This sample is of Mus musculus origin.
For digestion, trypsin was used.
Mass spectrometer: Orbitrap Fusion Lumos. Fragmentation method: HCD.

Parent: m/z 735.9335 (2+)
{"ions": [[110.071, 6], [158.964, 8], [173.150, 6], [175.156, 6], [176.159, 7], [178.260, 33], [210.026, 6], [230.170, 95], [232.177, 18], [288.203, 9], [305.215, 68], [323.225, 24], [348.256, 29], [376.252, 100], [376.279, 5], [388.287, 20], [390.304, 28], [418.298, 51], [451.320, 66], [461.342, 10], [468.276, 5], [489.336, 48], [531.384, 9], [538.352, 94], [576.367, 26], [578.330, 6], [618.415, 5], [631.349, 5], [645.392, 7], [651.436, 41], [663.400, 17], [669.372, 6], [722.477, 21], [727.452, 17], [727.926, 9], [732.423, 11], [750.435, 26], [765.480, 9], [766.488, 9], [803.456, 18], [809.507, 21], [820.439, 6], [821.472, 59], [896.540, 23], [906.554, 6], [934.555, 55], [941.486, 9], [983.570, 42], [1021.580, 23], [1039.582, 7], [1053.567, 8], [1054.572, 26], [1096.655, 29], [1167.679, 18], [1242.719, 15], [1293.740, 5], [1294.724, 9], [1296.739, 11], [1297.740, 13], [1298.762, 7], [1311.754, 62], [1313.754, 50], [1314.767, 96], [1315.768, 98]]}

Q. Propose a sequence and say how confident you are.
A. {"[TMTpro]-IC[Carbamidomethyl]QNLSK[TMTpro]": "99%"}

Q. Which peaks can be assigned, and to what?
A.
- 305.215: whole tag
- 390.304: a1
- 418.298: b1
- 451.320: y1
- 538.352: y2
- 578.330: b2
- 651.436: y3
- 765.480: y4
- 820.439: b4
- 1053.567: y6
Probably co-isolated: [TMTpro]-AISSSAISK[TMTpro] (2+), giving b2 489.336, b3 576.367, b4 663.400, y4 722.477, b5 750.435, y5 809.507, b6 821.472, y6 896.540, b7 934.555, y7 983.570, b8 1021.580, y8 1096.655